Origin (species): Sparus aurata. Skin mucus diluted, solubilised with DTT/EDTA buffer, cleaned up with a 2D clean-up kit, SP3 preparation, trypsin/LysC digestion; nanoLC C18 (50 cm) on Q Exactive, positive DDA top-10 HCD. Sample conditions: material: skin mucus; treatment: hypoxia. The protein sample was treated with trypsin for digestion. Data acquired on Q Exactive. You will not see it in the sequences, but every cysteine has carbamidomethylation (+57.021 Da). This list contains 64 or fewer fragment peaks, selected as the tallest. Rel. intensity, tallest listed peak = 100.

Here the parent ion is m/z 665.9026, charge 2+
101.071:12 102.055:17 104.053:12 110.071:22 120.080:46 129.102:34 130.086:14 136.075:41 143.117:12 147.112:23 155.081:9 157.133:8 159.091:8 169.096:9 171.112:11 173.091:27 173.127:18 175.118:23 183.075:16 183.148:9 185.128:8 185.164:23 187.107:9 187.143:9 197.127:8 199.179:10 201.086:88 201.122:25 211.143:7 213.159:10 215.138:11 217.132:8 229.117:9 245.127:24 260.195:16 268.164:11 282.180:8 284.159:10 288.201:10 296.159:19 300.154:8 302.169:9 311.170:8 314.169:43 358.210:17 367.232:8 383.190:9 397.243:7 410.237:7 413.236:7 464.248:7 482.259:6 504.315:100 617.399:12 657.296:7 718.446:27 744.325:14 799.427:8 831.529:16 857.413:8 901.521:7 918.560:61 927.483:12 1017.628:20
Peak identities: 147.112 [y1], 260.195 [y2], 504.315 [y4], 617.399 [y5], 718.446 [y6], 831.529 [y7], 918.560 [y8], 1017.628 [y9], 201.086 [b2], 314.169 [b3], 413.236 [b4], 129.102 [y1-H2O], 130.086 [y1-NH3], 183.075 [b2-H2O], 296.159 [b3-H2O], 482.259 [b5-H2O], 102.055 [a1], 173.091 [a2], 157.133 [internal AL-CO], 169.096 [internal VS-H2O], 173.127 [internal SI-CO], 183.148 [internal LP-CO], 185.128 [internal AL], 185.164 [internal LV-CO], 187.107 [internal VS], 187.143 [internal IT-CO], 197.127 [internal IT-H2O], 201.122 [internal SI], 211.143 [internal LP], 213.159 [internal LV], 215.138 [internal IT], 217.132 [internal PF-CO], 245.127 [internal PF], 284.159 [internal SIT-H2O], 302.169 [internal SIT], 358.210 [internal LPF], 120.080 [imm(F)]
Candidate: EALVSITLPFIK
Confidence: high
Mods: none
Calculated mass: 1329.7908 Da
Order not shown by the fragments: E1-A2, P9-F10